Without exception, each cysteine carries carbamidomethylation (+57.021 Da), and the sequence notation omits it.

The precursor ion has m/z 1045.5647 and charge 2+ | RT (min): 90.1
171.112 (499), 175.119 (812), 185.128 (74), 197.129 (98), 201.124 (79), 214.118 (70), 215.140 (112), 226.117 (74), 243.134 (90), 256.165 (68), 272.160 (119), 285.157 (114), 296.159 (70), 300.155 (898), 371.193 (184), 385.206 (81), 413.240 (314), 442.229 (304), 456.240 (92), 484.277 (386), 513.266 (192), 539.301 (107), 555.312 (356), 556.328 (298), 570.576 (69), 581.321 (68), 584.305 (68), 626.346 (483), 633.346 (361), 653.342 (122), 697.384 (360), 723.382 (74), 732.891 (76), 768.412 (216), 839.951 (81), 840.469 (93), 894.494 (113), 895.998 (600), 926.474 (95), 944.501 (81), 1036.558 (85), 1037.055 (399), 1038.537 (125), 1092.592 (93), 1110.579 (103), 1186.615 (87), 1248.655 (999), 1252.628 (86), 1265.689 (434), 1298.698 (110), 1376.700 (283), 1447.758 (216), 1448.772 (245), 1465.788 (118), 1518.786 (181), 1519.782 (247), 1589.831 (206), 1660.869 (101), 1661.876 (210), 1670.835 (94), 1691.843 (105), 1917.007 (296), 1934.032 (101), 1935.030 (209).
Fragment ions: b2 171.112 | y1 175.119 | internal IA 185.128 | internal VN 214.118 | internal EI-CO 215.140 | internal QP 226.117 | internal EI 243.134 | internal IAA 256.165 | a3 272.160 | internal AVN 285.157 | b3 300.155 | internal EIAA 385.206 | b4 413.240 | b5 484.277 | y4-NH3 539.301 | b6 555.312 | y4 556.328 | b7 626.346 | y11++ 633.346 | y5-NH3 653.342 | b8 697.384 | y13++ 732.891 | y14++ 768.412 | y7 840.469 | y8-NH3 894.494 | y17++ 895.998 | precursor-H2O++ 1036.558 | precursor-NH3++ 1037.055 | y11-NH3 1248.655 | y11 1265.689 | y12-NH3 1376.700 | y13-NH3 1447.758 | y13-NH3 isotope 1448.772 | y14-NH3 1518.786 | y14-NH3 isotope 1519.782 | y15-NH3 1589.831 | y16-NH3 1660.869
Peptide call: AVEIAAAAQPAWAAVNPQRR - 0.99
PTMs: none; Chemical formula: C92H148N30O26; Bonds covered: 11 of 19; From protein: methylmalonate-semialdehyde dehydrogenase (CoA acylating) (mmsA, Q5LRC6)

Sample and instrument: Species in the dataset: Alteromonas macleodii and Ruegeria pomeroyi DSS-3. The digestion used trypsin. MS/MS acquired on Orbitrap Fusion.